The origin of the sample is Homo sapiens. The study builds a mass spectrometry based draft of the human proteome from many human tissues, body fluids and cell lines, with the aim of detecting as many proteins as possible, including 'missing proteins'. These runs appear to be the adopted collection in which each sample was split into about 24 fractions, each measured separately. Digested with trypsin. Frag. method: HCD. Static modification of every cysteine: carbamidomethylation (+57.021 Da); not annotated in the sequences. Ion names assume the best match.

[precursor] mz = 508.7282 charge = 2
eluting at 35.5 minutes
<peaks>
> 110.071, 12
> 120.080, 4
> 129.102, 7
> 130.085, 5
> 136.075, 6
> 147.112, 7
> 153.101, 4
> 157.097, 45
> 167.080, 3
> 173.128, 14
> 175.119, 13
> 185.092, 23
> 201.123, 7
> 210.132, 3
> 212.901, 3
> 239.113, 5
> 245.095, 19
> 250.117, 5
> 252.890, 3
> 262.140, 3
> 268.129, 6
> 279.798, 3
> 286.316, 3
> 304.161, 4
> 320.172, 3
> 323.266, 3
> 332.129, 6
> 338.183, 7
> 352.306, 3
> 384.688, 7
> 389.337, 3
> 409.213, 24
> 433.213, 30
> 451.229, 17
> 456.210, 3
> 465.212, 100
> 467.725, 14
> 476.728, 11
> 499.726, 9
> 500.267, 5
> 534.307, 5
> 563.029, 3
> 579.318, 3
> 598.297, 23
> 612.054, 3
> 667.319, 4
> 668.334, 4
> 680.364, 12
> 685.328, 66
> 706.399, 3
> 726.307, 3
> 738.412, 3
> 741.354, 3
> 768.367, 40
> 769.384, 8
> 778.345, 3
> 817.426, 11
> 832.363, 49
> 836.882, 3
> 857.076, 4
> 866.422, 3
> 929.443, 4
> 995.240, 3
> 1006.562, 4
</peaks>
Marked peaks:
y(1) +R 175.119
y(2) +E 304.161
y(3) +F 451.229
y(4) +F 598.297
y(5) +S 685.328
y(6) +M(+15.99) 832.363
y(7)++ +P 465.212
b(2) +SP 185.092
b(3) +M(+15.99) 332.129
y(5)-H2O 667.319
y(6)-CH4SO 768.367
y(7)-CH4SO++ 433.213
y(7)-H2O++ 456.210
b(2)-H2O 167.080
b(3)-CH4SO 268.129
a(2) 157.097
precursor-CH4SO++ 476.728
precursor-H2O++ 499.726
internal PM(+15.99) 245.095
immonium F 120.080
Best candidate: SPM(+15.99)SFFER, 99%
Mods: oxidation on M3 | Calculated monoisotopic mass: 1015.4433 Da | Matched intensity: 66% | Bond coverage: 7 of 7 | Protein's organism: Homo sapiens | Neutral mass: 1015.442 Da | Stretches of unproven order: none